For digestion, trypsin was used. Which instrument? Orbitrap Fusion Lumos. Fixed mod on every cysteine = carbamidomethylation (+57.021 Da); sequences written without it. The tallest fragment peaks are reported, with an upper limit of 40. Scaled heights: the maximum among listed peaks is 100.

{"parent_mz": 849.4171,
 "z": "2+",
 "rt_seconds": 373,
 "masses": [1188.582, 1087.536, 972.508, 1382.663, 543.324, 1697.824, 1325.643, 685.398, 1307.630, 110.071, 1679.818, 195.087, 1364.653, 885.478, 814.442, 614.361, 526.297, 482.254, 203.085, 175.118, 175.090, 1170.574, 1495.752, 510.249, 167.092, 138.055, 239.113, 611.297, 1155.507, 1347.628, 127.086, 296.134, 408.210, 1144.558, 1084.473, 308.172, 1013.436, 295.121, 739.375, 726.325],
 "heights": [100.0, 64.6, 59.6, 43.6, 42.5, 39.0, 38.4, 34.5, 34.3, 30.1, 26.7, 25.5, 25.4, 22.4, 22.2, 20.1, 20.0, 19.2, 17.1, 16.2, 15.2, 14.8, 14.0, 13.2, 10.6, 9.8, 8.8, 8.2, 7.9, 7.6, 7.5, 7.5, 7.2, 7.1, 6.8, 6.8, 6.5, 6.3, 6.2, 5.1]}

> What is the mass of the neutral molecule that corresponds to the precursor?
The neutral mass is 1696.820 Da, from (m/z − 1.00728) × 2.

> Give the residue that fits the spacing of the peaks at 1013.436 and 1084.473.
Here the gap is 71.037, a match for alanine (A) with its residue mass of 71.037.

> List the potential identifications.
AMIGHTDSAEAAPGTIR, probability 99%

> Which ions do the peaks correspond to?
[(175.118, "y1 +R"), (543.324, "y5"), (614.361, "y6 +A"), (685.398, "y7 +A"), (814.442, "y8 +E"), (885.478, "y9 +A"), (972.508, "y10 +S"), (1087.536, "y11 +D"), (1188.582, "y12 +T"), (1325.643, "y13 +H"), (1382.663, "y14 +G"), (1495.752, "y15 +I"), (203.085, "b2 +AM"), (510.249, "b5 +IGH"), (611.297, "b6 +T"), (726.325, "b7 +D"), (1013.436, "b10 +SAE"), (1084.473, "b11 +A"), (1155.507, "b12 +A"), (526.297, "y5-NH3"), (1170.574, "y12-H2O"), (1307.630, "y13-H2O"), (1364.653, "y14-H2O"), (739.375, "y15-H2O++"), (175.090, "a2"), (482.254, "a5"), (1697.824, "prec"), (167.092, "int. GH-CO"), (195.087, "int. GH"), (239.113, "int. HT"), (296.134, "int. GHT"), (308.172, "int. IGH"), (110.071, "immonium H")]